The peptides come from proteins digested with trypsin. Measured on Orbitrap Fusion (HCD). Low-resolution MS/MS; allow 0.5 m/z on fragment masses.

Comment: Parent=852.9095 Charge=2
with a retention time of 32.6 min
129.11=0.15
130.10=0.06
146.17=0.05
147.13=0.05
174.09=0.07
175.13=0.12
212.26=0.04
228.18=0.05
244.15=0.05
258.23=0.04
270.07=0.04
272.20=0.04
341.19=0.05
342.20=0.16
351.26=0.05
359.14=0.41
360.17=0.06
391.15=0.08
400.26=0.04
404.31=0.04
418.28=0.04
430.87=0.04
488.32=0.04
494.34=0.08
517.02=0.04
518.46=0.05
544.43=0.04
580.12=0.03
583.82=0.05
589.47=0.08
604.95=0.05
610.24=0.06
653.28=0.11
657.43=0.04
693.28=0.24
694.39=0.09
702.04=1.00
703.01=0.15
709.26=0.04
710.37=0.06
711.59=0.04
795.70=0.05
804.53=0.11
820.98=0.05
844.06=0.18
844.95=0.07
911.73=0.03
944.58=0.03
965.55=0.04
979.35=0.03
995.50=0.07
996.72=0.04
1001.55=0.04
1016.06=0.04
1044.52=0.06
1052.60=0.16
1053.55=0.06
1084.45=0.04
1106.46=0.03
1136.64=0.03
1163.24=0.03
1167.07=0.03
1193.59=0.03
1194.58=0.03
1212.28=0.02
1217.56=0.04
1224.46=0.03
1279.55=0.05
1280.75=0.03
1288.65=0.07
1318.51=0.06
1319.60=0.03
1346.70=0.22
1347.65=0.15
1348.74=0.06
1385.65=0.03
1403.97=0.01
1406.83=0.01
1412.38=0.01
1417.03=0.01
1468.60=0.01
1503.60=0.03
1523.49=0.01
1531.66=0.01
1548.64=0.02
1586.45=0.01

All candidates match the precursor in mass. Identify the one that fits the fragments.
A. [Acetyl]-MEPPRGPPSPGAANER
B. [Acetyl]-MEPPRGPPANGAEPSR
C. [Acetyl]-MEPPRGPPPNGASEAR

B
Matching b and y ions: 12 for A, 14 for B and 11 for C.

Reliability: 0.99
Peaks accounted for: {"y14^2": 702.04, "y3": 359.14, "b6-NH3": 693.28, "b13": 1346.70, "prec-H2O^2": 844.06, "y3-NH3": 342.20, "y11": 1052.60, "b13 13C": 1347.65, "y1": 175.13, "b5": 653.28, "b6-NH3 13C": 694.39, "y10": 995.50, "b1": 174.09, "y13-NH3": 1288.65, "b6": 710.37, "y11 13C": 1053.55, "y3 13C": 360.17, "y3-H2O": 341.19, "y12^2": 604.95, "y2-H2O": 244.15, "a1": 146.17, "b12": 1217.56, "b3": 400.26, "y4": 488.32, "y14-NH3": 1385.65}